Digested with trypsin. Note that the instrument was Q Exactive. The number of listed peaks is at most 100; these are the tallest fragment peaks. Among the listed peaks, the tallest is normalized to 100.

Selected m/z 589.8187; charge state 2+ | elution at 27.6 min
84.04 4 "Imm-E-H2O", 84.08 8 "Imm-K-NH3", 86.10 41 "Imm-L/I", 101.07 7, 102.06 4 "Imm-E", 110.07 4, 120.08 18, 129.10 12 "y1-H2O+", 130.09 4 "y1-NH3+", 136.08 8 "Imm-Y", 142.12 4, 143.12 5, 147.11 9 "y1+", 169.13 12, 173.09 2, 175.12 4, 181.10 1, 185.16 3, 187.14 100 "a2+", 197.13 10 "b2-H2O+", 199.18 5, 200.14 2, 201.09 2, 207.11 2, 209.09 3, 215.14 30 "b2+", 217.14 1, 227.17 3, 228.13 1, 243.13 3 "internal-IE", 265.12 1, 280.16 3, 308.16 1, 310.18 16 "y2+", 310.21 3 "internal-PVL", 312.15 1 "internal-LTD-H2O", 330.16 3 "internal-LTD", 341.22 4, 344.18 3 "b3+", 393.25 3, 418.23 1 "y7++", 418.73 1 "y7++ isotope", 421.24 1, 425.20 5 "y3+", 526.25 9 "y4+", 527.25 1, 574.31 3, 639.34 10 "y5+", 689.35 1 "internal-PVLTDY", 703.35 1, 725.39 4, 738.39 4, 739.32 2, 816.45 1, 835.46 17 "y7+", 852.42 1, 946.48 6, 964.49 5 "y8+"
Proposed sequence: TIEPVLTDYK (0.99)
Error: -0.2 ppm; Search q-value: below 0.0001; Order not fixed by the main ion series: T1-I2, P4-V5